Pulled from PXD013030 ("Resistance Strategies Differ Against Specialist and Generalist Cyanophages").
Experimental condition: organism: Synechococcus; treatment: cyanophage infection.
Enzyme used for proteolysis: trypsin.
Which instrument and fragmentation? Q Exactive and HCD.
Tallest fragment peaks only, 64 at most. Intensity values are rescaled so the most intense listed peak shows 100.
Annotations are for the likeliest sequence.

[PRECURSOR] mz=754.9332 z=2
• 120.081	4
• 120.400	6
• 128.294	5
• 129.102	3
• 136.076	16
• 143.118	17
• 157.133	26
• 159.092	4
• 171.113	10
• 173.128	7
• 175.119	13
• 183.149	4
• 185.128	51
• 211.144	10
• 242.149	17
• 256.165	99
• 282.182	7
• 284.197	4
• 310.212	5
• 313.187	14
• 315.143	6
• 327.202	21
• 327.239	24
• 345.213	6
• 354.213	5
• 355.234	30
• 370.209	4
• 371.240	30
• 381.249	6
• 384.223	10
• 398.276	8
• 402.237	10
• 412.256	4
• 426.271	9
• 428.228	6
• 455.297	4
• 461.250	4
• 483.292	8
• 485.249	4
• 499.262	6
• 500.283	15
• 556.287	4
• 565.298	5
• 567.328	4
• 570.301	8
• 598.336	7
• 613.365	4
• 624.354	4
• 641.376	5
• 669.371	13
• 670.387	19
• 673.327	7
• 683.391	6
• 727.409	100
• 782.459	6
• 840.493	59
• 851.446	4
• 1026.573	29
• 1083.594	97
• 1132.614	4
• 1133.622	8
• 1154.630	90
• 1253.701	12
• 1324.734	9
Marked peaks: 175.119 is y1, 371.240 is y3, 500.283 is y4, 613.365 is y5, 670.387 is y6, 727.409 is y7, 840.493 is y8, 1026.573 is y9, 1083.594 is y10, 1154.630 is y11, 1253.701 is y12, 1324.734 is y13, 185.128 is b2, 256.165 is b3, 355.234 is b4, 426.271 is b5, 483.292 is b6, 669.371 is b7, 782.459 is b8, 354.213 is y3-NH3, 157.133 is a2, 327.239 is a4, 398.276 is a5, 455.297 is a6, 641.376 is a7, 143.118 is internal AV-CO, 171.113 is internal AV, 242.149 is internal AVA, 284.197 is internal LAV, 315.143 is internal AGW, 428.228 is internal AGWL, 159.092 is Imm-W
Peptide call: ALAVAGWLGGLEPVR [firm, 99%]
Chemical formula: C70H113N19O18 | Error: +0.5 ppm | Precursor neutral mass: 1507.852 Da | Residues the ladder does not order: A1-L2, P13-V14